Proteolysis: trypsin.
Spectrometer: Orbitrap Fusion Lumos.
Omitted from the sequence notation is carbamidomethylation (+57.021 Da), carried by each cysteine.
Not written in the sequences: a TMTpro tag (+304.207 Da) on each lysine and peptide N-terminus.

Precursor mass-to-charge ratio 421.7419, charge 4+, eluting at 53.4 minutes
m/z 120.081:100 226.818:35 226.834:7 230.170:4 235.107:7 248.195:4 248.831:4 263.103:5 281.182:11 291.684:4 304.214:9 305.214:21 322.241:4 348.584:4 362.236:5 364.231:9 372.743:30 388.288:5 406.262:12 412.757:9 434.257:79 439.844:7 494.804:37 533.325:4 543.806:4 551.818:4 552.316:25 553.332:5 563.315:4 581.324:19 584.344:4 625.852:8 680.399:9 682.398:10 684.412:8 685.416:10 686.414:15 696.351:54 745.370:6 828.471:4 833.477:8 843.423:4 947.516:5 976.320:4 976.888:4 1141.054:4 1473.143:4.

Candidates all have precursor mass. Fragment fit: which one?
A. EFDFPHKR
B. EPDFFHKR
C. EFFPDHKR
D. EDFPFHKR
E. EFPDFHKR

The answer is A. Matched b and y ion counts: 11 for A, 5 for B, 7 for C, 7 for D and 7 for E.

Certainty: very high, 99%
Peak annotations:
304.214 → y2^2+
372.743 → y3^2+
248.831 → y3^3+
281.182 → y4^3+
494.804 → y5^2+
552.316 → y6^2+
625.852 → y7^2+
434.257 → b1
581.324 → b2
696.351 → b3
843.423 → b4
364.231 → y3-NH3^2+
412.757 → y4-NH3^2+
543.806 → y6-NH3^2+
563.315 → b2-H2O
406.262 → a1
553.332 → a2
235.107 → int(FD-CO)
263.103 → int(FD)
120.081 → F immonium
305.214 → tag ion